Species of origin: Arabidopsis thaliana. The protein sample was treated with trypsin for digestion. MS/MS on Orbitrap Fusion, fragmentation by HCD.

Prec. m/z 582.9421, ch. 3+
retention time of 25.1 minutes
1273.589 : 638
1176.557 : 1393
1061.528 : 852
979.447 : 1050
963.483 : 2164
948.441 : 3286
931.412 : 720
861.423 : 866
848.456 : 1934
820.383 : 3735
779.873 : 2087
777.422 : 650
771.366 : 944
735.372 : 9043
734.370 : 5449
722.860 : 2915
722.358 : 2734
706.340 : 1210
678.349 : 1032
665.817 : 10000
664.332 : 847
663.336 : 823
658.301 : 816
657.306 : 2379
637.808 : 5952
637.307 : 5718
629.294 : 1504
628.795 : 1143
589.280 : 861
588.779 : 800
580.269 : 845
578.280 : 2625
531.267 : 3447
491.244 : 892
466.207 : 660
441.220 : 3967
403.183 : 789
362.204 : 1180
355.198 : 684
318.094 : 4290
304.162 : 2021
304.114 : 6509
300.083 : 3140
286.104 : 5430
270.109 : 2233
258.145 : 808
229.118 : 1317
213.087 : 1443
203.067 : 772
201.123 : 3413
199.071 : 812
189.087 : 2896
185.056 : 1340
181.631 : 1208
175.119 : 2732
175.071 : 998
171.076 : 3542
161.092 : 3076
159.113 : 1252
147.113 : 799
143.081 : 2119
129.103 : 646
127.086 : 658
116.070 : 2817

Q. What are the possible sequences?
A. STDLGPDLQNQHHER
How sure: high

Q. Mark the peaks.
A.
175.12 → y1
304.16 → y2
441.22 → y3
578.28 → y4
706.34 → y5
820.38 → y6
948.44 → y7
1061.53 → y8
531.27 → y8^2+
1176.56 → y9
588.78 → y9^2+
637.31 → y10^2+
665.82 → y11^2+
722.36 → y12^2+
779.87 → y13^2+
189.09 → b2
304.11 → b3
931.41 → y7-17
466.21 → y7-17^2+
580.27 → y9-17^2+
628.80 → y10-17^2+
657.31 → y11-17^2+
771.37 → y13-17^2+
171.08 → b2-18
286.10 → b3-18
161.09 → a2
201.12 → internal DL-28
213.09 → internal PD
229.12 → internal DL
270.11 → internal GPD
403.18 → internal QHH
589.28 → y9^2+ 13C
629.29 → y10-17^2+ 13C
637.81 → y10^2+ 13C
722.86 → y12^2+ 13C